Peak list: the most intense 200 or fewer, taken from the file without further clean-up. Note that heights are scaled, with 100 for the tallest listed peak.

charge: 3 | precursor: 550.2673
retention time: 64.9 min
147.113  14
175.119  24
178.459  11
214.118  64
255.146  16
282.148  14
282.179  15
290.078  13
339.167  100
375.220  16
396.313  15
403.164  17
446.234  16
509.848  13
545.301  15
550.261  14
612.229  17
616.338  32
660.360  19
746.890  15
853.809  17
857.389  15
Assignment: C[+57.0215]ELLSDDSLAVSSPR
Certainty: good
Modified residues: carbamidomethylation on C1
Monoisotopic mass: 1647.7774 Da
Precursor mass error: +1.6 ppm
Backbone bonds with an ion: 6 of 14
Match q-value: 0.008
Protein: Acylamino-acid-releasing enzyme (APEH, P13798)
Position in protein: 292-306
Order not fixed by the main ion series: C1-E2, L4-L9, S12-P14
Identified fragments: 616.338 is y6, 175.119 is y1, 403.164 is b3, 255.146 is y2-NH3, 446.234 is y4, 545.301 is y5, 550.261 is prec+++, 290.078 is b2

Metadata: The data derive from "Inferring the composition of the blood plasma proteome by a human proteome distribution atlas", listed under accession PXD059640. The biological material was derived from Homo sapiens. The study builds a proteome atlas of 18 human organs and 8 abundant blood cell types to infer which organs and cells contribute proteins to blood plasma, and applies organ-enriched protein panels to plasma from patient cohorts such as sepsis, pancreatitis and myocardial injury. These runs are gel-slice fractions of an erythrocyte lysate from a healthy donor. The peptides result from digestion with trypsin. Fragment spectra were generated by HCD and measured on Q Exactive.